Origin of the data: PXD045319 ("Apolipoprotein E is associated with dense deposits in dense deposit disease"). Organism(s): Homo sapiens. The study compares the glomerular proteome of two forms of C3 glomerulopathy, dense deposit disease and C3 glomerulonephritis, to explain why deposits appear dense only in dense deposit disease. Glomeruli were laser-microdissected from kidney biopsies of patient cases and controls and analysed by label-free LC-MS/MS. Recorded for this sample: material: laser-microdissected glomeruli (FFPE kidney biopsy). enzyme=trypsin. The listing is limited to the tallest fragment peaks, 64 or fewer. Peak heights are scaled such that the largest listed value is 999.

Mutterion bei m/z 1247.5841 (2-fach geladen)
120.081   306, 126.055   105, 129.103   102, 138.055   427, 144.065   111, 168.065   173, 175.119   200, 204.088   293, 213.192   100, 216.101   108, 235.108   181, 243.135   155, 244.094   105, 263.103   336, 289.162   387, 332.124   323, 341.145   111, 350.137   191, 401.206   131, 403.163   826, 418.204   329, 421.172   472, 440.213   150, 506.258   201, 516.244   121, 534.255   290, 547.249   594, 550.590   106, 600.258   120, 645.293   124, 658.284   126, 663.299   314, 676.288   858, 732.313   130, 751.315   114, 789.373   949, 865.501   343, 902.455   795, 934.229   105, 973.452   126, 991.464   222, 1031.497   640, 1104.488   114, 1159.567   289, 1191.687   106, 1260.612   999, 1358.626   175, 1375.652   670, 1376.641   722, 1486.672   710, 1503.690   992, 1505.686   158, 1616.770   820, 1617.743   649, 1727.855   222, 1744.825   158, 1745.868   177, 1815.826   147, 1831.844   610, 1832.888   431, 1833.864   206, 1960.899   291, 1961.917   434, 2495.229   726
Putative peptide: DFSALESQLQDTQELLQ(deam)EENR
How sure: confident, 99%
Modifications: deamidation on Q17
Molecular formula: C104H164N28O43
Calculated monoisotopic mass: 2493.1507 Da
Share of listed intensity explained: 71%
Cleavages seen: 19 of 20
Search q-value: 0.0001
Source protein: Myosin-9 (MYH9, P35579)
Location: 1302-1322
Taxon: Homo sapiens
Stretches of unproven order: D1-F2
Ions assigned: 120.081 [imm(F)], 175.119 [y1], 235.108 [a2], 243.135 [internal LE], 244.094 [internal QD], 263.103 [b2], 289.162 [y2], 332.124 [b3-18], 350.137 [b3], 403.163 [b4-18], 418.204 [y3], 421.172 [b4], 506.258 [a5], 516.244 [b5-18], 534.255 [b5], 547.249 [y4], 645.293 [b6-18], 658.284 [y5-18], 663.299 [b6], 676.288 [y5], 732.313 [b7-18], 789.373 [y6], 902.455 [y7], 973.452 [b9-18], 991.464 [b9], 1031.497 [y8], 1159.567 [y9], 1260.612 [y10], 1358.626 [y11-17], 1375.652 [y11], 1486.672 [y12-17], 1503.690 [y12], 1616.770 [y13], 1744.825 [y14], 1831.844 [y15], 1960.899 [y16], 1961.917 [y16 M+1]